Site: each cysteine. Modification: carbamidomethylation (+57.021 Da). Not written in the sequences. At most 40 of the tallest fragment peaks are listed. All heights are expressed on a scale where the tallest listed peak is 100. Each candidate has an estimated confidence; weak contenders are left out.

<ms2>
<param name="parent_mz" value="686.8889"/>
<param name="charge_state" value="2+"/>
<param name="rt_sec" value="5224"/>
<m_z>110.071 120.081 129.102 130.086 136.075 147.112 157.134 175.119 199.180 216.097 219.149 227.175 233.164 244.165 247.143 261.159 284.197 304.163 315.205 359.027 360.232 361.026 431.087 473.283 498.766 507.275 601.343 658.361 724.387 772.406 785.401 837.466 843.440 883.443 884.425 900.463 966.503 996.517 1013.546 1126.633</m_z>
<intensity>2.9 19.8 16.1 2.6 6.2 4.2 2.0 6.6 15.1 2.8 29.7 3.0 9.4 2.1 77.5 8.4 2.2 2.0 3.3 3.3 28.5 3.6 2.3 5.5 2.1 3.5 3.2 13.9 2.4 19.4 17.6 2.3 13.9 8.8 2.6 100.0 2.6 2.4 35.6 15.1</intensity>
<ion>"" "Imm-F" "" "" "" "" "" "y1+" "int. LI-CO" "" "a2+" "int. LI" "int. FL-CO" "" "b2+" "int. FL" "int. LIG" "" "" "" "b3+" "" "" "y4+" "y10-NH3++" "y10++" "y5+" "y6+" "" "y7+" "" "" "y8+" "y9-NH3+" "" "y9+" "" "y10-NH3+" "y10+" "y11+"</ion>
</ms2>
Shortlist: {"VFLIGANGQIGQR": "99%"}
Molecular formula: C61H101N19O17
Intensity explained: 84%
Backbone bonds with an ion: 9 of 12
From protein: Epimerase (BATR1942_02740, A0ABM5LUL8)
Protein positions: 3-15
Observed mass: 1371.763 Da

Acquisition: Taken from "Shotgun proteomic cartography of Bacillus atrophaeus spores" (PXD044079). Species sampled: Bacillus atrophaeus ATCC 9372. Experimental condition: strain: ATCC 9372; material: spores; extract: SDS-PAGE single band, trypsin digest. The peptides result from digestion with trypsin. The spectra were recorded on Q Exactive HF.